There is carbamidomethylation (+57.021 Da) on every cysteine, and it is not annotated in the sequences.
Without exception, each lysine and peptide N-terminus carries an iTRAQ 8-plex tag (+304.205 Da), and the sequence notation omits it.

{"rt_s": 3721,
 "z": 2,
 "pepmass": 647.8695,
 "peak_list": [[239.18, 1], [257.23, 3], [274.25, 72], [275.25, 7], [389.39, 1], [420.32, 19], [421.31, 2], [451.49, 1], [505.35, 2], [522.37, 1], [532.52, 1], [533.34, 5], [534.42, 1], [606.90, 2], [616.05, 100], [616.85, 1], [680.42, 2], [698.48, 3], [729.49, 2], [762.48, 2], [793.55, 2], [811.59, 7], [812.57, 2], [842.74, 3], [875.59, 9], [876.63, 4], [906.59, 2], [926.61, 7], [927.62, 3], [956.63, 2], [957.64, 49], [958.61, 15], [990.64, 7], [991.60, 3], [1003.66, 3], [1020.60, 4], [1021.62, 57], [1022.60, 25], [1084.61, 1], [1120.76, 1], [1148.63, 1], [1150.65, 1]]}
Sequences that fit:
1. DIM(ox)LIDVR - 0.99
Modifications: oxidation on M3
Elemental formula: C49[13C]7H99N14[15N]O17S
Theoretical neutral mass: 1293.7269 Da
Mass error: -1.9 ppm
Explained intensity: 48%
Bonds covered: 7 of 7
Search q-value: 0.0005
Order not fixed by the main ion series: none
Peak assignments: y2 at 274.25; b6 at 1021.62; b6 isotope at 1022.60; b1 at 420.32; y7 at 875.59; b2 at 533.34; y7 isotope at 876.63; y2-NH3 at 257.23; b6-H2O at 1003.66; b5 at 906.59; a2 at 505.35; b4 at 793.55; y6 at 762.48; b3 at 680.42; b1 isotope at 421.31; b7 at 1120.76; b2 isotope at 534.42

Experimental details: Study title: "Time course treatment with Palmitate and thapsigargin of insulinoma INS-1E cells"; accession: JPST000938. The sample was sourced from Rattus rattus. Sample details: material: INS-1E insulinoma cells; strain: INS-1E. Proteins were cut into peptides with trypsin. Data were collected with CID fragmentation on LTQ Orbitrap Velos. The fragment scans are low resolution (about ±0.5 m/z).